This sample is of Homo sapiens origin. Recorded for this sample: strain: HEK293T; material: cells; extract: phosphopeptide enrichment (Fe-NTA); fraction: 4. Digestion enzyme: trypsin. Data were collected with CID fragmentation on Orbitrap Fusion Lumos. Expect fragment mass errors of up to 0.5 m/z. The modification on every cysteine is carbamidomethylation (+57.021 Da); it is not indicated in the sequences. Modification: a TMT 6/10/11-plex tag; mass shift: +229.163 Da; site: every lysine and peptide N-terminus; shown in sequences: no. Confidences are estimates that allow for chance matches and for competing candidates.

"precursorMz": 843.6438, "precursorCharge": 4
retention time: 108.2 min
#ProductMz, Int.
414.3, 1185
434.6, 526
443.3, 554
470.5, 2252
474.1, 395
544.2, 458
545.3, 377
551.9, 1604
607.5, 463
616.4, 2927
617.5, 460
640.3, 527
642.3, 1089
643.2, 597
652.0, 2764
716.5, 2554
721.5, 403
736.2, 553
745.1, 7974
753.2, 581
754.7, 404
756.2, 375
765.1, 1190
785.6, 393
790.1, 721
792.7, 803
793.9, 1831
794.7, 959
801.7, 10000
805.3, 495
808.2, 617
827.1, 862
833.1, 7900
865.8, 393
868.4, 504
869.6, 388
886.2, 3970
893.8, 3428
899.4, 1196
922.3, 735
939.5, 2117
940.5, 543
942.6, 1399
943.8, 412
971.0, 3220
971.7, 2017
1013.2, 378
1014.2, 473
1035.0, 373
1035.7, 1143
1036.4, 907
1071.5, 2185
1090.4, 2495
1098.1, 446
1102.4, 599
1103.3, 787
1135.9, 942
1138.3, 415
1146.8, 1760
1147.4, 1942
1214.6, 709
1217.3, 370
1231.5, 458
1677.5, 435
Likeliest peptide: AIPELDAYEAEGLALDDEDVEELTAS[Phospho]QR
How sure: 0.75
Could also be: AIPELDAYEAEGLALDDEDVEELT[Phospho]ASQR [0.25]
Too few site-determining ions to place the modification firmly.
Protein match: DNA replication licensing factor MCM2 (MCM2, P49736) | Residues: 83-110 | Protein's organism: Homo sapiens | Measured neutral mass: 3370.546 Da
Peak labels, taking the likeliest candidate: y5 = 642.3 | y8 = 1013.2 | y13^2 = 793.9 | y15^2 = 886.2 | y16^2 = 942.6 | y17^2 = 971.0 | y18^2 = 1035.7 | y20^2 = 1135.9 | y21^2 = 1217.3 | b2 = 414.3 | b4 = 640.3 | b6 = 868.4 | b7 = 939.5 | b8 = 1102.4 | b8^2 = 551.9 | b9 = 1231.5 | b9^2 = 616.4 | b10^2 = 652.0 | b11^2 = 716.5 | b15^2 = 893.8 | y4-H3PO4 = 443.3 | y5-H3PO4 = 544.2 | y13-H3PO4^2 or b12^2 = 745.1 | y14-H3PO4^2 or b13^2 = 801.7 | y5 13C = 643.2 | b7 13C = 940.5